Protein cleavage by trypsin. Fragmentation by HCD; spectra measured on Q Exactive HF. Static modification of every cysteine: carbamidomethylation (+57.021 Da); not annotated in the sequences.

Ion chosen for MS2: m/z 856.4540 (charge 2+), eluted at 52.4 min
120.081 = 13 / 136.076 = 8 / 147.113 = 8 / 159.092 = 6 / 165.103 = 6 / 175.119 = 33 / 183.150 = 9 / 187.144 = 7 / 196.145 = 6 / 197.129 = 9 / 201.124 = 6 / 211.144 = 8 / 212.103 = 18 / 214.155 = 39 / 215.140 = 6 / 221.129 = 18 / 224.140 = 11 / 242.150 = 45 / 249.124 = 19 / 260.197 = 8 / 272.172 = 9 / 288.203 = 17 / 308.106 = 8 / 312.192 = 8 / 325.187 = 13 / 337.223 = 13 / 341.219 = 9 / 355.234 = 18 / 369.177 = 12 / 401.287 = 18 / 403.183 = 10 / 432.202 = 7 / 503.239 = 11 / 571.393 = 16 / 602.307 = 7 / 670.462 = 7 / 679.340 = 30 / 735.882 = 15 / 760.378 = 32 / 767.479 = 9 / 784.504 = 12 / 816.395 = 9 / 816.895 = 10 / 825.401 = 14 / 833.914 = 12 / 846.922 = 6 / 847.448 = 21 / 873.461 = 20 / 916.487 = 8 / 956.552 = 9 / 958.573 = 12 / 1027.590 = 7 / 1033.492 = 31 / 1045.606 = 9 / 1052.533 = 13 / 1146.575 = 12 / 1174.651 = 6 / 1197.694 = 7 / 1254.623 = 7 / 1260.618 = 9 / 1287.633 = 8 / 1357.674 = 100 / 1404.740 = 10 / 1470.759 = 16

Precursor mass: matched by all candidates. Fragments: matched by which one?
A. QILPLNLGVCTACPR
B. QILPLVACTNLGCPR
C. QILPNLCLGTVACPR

QILPNLCLGTVACPR, labeled C.

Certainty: 0.99
Peaks accounted for: [(175.12, "y1"), (183.15, "internal LP-CO"), (201.12, "internal TV"), (211.14, "internal LP"), (212.10, "internal PN"), (214.16, "a2"), (224.14, "b2-H2O"), (242.15, "b2"), (272.17, "y2"), (325.19, "internal LPN"), (337.22, "b3-H2O"), (355.23, "b3"), (432.20, "y3"), (503.24, "y4"), (602.31, "y5"), (679.34, "y12²⁺"), (735.88, "y13²⁺"), (760.38, "y7"), (847.45, "precursor-H2O²⁺"), (873.46, "y8"), (1033.49, "y9"), (1146.58, "y10"), (1260.62, "y11"), (1357.67, "y12"), (1470.76, "y13")]